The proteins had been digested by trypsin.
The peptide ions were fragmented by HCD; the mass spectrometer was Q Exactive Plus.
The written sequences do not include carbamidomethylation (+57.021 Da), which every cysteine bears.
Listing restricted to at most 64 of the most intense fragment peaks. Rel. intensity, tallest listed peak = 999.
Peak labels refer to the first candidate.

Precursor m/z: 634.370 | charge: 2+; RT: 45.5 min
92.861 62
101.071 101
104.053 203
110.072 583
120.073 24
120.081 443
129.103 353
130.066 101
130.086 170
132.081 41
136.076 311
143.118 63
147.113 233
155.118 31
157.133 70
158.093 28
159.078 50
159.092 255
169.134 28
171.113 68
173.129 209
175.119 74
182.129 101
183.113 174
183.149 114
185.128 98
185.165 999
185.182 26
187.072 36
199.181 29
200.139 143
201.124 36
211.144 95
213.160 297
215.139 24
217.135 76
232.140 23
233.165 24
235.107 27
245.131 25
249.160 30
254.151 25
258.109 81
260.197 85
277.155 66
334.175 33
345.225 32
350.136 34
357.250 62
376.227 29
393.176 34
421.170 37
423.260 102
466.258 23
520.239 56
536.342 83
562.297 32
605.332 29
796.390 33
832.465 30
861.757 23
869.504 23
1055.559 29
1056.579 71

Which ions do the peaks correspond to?
y1: 147.113
y2: 260.197
y3: 423.260
y4: 536.342
y7: 869.504
b2: 213.160
y1-H2O: 129.103
y1-NH3: 130.086
a2: 185.165
int(ADA): 258.109
int(AYV): 334.175
int(DAY): 350.136
int(ADAY): 421.170
imm Y: 136.076

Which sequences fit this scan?
LVADAYVLYLK, 0.99